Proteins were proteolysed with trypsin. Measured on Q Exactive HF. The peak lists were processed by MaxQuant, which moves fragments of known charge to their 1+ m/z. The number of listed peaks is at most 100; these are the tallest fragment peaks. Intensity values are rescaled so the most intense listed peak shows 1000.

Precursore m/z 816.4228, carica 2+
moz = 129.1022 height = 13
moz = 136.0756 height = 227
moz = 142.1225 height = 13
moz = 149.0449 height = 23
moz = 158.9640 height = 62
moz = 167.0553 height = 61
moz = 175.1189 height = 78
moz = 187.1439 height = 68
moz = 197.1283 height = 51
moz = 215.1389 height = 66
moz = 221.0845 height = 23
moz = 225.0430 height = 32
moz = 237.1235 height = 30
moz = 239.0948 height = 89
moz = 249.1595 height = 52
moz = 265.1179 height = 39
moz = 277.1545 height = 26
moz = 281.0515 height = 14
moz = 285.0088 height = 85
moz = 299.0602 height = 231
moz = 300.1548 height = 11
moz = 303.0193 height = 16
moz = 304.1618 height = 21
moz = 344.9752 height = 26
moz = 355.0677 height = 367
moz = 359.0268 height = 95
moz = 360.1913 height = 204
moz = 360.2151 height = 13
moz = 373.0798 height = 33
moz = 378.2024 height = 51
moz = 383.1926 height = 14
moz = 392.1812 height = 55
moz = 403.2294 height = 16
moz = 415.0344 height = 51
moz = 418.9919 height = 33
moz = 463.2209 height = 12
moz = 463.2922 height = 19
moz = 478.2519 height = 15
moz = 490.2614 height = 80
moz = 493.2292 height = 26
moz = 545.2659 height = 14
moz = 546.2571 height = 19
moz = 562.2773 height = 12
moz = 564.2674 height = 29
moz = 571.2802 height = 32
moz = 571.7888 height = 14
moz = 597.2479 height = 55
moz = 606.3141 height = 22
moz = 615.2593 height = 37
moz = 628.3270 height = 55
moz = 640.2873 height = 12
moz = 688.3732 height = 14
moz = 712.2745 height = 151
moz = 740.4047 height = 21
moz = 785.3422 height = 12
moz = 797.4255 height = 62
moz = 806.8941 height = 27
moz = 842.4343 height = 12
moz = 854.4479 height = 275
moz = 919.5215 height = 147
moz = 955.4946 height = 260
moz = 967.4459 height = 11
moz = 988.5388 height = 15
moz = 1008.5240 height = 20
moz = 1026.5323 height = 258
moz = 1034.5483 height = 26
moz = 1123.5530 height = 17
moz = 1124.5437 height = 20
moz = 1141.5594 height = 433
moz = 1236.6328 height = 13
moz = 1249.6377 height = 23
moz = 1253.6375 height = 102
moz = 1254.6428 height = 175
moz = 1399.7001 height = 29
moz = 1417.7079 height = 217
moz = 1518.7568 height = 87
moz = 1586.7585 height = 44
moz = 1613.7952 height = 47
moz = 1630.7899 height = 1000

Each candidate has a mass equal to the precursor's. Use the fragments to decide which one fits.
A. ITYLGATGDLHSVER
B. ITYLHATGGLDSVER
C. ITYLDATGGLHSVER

C, sequence ITYLDATGGLHSVER. Counting the matched b and y ions gives 13 for A, 12 for B and 18 for C.

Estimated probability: 0.99
Interpreted peaks: 136.0756 is immonium Y, 175.1189 is y1, 187.1439 is a2, 197.1283 is b2-H2O, 215.1389 is b2, 237.1235 is internal-TY-CO, 249.1595 is internal-YL-CO, 265.1179 is internal-TY, 277.1545 is internal-YL, 300.1548 is internal-LDA, 304.1618 is y2, 360.1913 is b3-H2O, 378.2024 is b3, 392.1812 is internal-YLD, 403.2294 is y3, 463.2209 is internal-YLDA, 478.2519 is y9²⁺, 490.2614 is y4, 493.2292 is internal-TYLD, 562.2773 is y11-H2O²⁺, 571.2802 is y11²⁺, 606.3141 is b5, 740.4047 is y6, 797.4255 is y7, 854.4479 is y8, 955.4946 is y9, 1008.5240 is y10-H2O, 1026.5323 is y10, 1123.5530 is y11-H2O, 1141.5594 is y11, 1236.6328 is y12-H2O, 1254.6428 is y12, 1399.7001 is y13-H2O, 1417.7079 is y13, 1518.7568 is y14